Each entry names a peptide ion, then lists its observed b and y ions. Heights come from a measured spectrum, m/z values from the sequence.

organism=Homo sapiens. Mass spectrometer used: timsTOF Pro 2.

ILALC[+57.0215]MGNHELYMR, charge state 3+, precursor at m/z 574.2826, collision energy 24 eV
MZ=298.213|INT=119[b3] MZ=510.240|INT=190[y8++] MZ=570.270|INT=194[b10++]
MZ=655.776|INT=262[y10++] MZ=712.318|INT=206[y11++] MZ=747.836|INT=999[y12++]
MZ=804.378|INT=103[y13++] MZ=962.451|INT=72[y7] MZ=1019.473|INT=97[y8]

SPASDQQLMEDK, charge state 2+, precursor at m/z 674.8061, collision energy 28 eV
MZ=391.182|INT=529[y3] MZ=522.223|INT=444[y4] MZ=586.247|INT=645[b6]
MZ=714.305|INT=339[b7] MZ=763.365|INT=291[y6] MZ=827.389|INT=350[b8]
MZ=891.424|INT=391[y7] MZ=958.430|INT=186[b9] MZ=1006.451|INT=462[y8]
MZ=1087.472|INT=347[b10] MZ=1093.483|INT=403[y9] MZ=1164.520|INT=999[y10]
MZ=1202.499|INT=190[b11]

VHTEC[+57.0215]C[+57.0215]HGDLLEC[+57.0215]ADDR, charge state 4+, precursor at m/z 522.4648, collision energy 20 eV
MZ=290.146|INT=293[y2] MZ=318.624|INT=364[y5++] MZ=383.145|INT=305[y6++]
MZ=405.173|INT=247[y3] MZ=476.210|INT=710[y4] MZ=548.700|INT=489[b9++]
MZ=605.242|INT=542[b10++] MZ=636.241|INT=311[y5] MZ=661.784|INT=865[b11++]
MZ=726.306|INT=999[b12++] MZ=765.283|INT=205[y6] MZ=806.321|INT=342[b13++]
MZ=1209.478|INT=221[b10]

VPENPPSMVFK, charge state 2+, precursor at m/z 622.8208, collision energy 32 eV
MZ=440.214|INT=999[b4] MZ=708.375|INT=473[y6] MZ=721.352|INT=556[b7]
MZ=805.428|INT=353[y7] MZ=852.392|INT=240[b8] MZ=919.471|INT=481[y8]
MZ=951.460|INT=158[b9] MZ=1048.513|INT=548[y9]

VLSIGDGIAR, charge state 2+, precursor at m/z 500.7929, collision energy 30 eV
MZ=300.192|INT=318[b3] MZ=416.262|INT=281[y4] MZ=531.289|INT=305[y5]
MZ=588.310|INT=847[y6] MZ=701.394|INT=227[y7] MZ=788.426|INT=999[y8]
MZ=901.510|INT=240[y9]

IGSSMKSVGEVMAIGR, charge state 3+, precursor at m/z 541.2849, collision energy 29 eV
MZ=345.224|INT=566[y3] MZ=416.262|INT=531[y4] MZ=547.302|INT=482[y5]
MZ=573.819|INT=650[y11++] MZ=639.339|INT=839[y12++] MZ=646.370|INT=999[y6]
MZ=726.371|INT=426[y14++] MZ=754.882|INT=726[y15++] MZ=775.413|INT=356[y7]
MZ=832.435|INT=650[y8] MZ=847.434|INT=391[b9] MZ=931.503|INT=573[y9]
MZ=976.477|INT=461[b10] MZ=1018.535|INT=747[y10] MZ=1075.545|INT=105[b11]
MZ=1146.630|INT=468[y11]

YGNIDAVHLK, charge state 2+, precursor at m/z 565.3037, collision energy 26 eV
MZ=335.135|INT=719[b3] MZ=448.219|INT=706[b4] MZ=496.324|INT=999[y4]
MZ=563.246|INT=541[b5] MZ=567.361|INT=656[y5] MZ=682.388|INT=846[y6]
MZ=733.352|INT=146[b7] MZ=795.472|INT=668[y7] MZ=870.410|INT=471[b8]
MZ=909.515|INT=363[y8] MZ=966.537|INT=929[y9] MZ=983.495|INT=286[b9]